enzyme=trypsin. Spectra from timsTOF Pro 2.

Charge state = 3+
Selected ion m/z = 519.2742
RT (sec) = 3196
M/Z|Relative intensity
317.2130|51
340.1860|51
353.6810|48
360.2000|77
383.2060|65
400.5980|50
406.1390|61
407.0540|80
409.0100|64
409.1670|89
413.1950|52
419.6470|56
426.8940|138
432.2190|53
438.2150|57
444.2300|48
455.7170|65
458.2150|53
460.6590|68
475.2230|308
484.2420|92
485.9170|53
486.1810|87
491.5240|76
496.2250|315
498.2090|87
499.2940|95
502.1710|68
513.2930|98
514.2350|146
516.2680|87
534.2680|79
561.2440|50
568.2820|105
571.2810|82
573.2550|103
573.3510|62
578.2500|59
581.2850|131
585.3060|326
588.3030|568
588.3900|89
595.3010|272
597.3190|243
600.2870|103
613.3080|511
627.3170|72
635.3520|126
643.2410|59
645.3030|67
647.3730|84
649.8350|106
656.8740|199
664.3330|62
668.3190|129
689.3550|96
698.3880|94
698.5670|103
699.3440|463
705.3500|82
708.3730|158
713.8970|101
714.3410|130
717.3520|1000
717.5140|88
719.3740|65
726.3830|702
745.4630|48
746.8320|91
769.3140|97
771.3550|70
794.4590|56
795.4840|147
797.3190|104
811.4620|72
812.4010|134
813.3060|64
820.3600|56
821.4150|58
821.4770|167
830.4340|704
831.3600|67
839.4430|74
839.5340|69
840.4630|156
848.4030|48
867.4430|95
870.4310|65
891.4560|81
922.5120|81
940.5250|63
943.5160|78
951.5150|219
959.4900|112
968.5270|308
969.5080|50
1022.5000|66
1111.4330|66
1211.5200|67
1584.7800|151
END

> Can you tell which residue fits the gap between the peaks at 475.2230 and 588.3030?
The interval measures 113.0800 and matches leucine or isoleucine (L/I), residue mass 113.0841.

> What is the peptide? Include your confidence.
ENNRVILEIDNAR 0.99

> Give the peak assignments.
y3 (360.2000) | y4 (475.2230) | b4-18 (496.2250) | y9-17^2 (513.2930) | b4 (514.2350) | y5-17 (571.2810) | a5 (585.3060) | y5 (588.3030) | b5-18 (595.3010) | b5 (613.3080) | y11^2 (656.8740) | a6 (698.3880) | y6-18 (699.3440) | b6-18 (708.3730) | y12^2 (713.8970) | y6 (717.3520) | b6 (726.3830) | b7-18 (821.4770) | y7 (830.4340) | a8 (940.5250) | y8 (943.5160) | b8 (968.5270)

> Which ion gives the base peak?
m/z: 717.3520 | Ion: y6 | Description: the last 6 residues (EIDNAR), charge 1+